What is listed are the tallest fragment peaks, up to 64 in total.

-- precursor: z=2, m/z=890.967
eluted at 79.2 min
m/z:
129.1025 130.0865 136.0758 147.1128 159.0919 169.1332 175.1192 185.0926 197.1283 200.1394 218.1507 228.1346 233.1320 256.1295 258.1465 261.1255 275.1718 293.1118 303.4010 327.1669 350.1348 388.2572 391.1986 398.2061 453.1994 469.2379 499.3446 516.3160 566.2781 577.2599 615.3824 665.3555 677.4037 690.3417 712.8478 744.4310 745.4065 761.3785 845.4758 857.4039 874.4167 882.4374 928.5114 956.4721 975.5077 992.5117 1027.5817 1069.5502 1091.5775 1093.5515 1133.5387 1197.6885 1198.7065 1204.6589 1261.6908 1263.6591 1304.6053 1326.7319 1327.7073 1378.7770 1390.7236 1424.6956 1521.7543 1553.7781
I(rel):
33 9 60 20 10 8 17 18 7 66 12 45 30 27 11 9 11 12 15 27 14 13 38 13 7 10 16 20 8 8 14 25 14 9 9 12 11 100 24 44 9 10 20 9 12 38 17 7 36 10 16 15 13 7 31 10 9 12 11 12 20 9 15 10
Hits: {"NLYEGLVM(+15.99)TEVQIQK": "high"}
Matched intensity: 52% | Bonds covered: 13 of 14 | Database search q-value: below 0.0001 | Residues the ladder does not order: N1-L2
Assigned peaks:
y1: 147.1128
y2: 275.1718
y3: 388.2572
y4: 516.3160
y5: 615.3824
y6: 744.4310
y7: 845.4758
y8: 992.5117
y9: 1091.5775
y10: 1204.6589
y11: 1261.6908
y12: 1390.7236
y13: 1553.7781
b2: 228.1346
b3: 391.1986
b5: 577.2599
b6: 690.3417
y1-18: 129.1025
y1-17: 130.0865
y2-17: 258.1465
y8-64: 928.5114
y9-64: 1027.5817
y11-64: 1197.6885
y12-64: 1326.7319
a2: 200.1394
parent-17(2+): 882.4374
YE internal: 293.1118
YEG internal: 350.1348
Y immonium: 136.0758

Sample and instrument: The sample was prepared from Homo sapiens. Sample conditions: material: cells; extract: anti-Flag immunoprecipitation. The protease used was trypsin. Setup: Q Exactive HF, HCD.